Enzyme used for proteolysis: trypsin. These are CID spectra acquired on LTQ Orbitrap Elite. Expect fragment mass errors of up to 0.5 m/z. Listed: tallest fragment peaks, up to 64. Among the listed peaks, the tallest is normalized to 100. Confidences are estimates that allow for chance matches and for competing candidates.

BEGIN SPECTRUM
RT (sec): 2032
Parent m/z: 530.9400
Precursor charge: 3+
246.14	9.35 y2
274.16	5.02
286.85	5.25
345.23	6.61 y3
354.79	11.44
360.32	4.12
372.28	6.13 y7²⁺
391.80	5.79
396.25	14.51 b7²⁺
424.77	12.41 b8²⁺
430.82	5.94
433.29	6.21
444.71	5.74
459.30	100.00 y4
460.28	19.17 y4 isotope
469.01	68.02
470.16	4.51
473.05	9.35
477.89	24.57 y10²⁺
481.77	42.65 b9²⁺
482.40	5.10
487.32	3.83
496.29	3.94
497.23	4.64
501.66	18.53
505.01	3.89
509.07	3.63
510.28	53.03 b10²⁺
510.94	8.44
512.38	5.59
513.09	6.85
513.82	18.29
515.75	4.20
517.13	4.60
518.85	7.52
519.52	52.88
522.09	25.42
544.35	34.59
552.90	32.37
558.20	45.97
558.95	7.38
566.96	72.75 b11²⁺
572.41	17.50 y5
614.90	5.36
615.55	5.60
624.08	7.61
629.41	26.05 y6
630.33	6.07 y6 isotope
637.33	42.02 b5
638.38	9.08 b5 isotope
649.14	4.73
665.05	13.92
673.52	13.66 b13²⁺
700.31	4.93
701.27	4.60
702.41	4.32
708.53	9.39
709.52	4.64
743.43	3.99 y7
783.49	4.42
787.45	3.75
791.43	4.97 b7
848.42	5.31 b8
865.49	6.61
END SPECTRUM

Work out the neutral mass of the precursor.
A neutral mass of 1589.798 Da follows from (m/z − 1.00728) × 3.

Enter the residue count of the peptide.
Residues: 15.

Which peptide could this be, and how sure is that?
1. TTRYDPGGNGINVAR [near certain, 99%]

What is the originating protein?
Phosphofructokinase (BAE30_14310, A0A1E7YS94), residues 42 to 56; number of other genes with the same peptide: 1.